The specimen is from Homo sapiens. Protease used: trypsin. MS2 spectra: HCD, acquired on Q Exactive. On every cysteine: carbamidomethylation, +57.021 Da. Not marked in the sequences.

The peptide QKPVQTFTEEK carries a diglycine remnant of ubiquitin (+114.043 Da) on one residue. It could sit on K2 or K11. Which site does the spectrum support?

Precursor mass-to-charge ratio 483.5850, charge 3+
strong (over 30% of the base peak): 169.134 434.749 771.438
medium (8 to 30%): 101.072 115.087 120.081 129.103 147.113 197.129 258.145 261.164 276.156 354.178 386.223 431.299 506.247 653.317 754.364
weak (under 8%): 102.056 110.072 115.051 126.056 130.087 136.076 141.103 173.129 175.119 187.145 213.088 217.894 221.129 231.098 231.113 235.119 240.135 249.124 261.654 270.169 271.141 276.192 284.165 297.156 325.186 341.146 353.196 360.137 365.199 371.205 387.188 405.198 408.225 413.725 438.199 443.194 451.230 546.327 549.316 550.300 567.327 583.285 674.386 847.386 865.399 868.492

K2 is the modified position, so the peptide reads QK[+114.0429]PVQTFTEEK. On the basis of y2 at 276.156, y4 at 506.247 and y6 at 754.364, the site that fits is K2, not K11.

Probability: 99%
Matched peaks:
ion	m/z
a1	101.072
imm(E)	102.056
imm(F)	120.081
y1-H2O	129.103
y1-NH3	130.087
y1	147.113
y2-H2O	258.145
y2	276.156
b4++	284.165
internal PVQ	325.186
b2-H2O	353.196
b2-NH3	354.178
b2	371.205
y3-H2O	387.188
y3	405.198
b3-NH3	451.230
y4	506.247
b4-H2O	549.316
b4-NH3	550.300
b4	567.327
y5	653.317
y6	754.364
y7-NH3	865.399